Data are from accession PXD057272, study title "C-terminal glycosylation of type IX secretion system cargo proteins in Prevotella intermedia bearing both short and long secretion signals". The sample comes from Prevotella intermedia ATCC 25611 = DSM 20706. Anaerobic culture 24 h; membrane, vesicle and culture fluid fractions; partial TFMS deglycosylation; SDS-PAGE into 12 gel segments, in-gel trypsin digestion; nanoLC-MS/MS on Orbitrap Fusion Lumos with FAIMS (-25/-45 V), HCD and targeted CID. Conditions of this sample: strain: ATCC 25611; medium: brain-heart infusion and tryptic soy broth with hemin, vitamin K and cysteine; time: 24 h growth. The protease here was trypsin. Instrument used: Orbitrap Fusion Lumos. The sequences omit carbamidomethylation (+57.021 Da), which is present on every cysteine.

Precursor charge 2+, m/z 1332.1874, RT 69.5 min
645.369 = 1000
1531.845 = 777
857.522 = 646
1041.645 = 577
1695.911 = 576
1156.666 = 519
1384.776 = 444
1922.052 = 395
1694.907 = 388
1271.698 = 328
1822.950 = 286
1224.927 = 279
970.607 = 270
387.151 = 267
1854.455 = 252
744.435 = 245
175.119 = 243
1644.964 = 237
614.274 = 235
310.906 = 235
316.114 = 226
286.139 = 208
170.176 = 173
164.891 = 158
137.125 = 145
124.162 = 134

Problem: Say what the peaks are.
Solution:
* 175.119 = y1
* 316.114 = b3
* 387.151 = b4
* 614.274 = b6
* 645.369 = y6
* 744.435 = y7
* 857.522 = y8
* 970.607 = y9
* 1041.645 = y10
* 1156.666 = y11
* 1271.698 = y12
* 1384.776 = y13
* 1531.845 = y14
* 1694.907 = y15
* 1695.911 = y15 iso1
* 1822.950 = y16
* 1922.052 = y17

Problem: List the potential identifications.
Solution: ADEALNQVQYFIDDAILVGVSQVR
Estimated confidence: secure, 99%

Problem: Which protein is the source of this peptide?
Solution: Endonuclease MutS2 (mutS2, A0A2M8TJ89), residues 810 to 833.

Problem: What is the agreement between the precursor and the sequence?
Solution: Theoretical m/z 1332.1874; mass error 0.0 ppm.

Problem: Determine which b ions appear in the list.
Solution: b3, b4 and b6.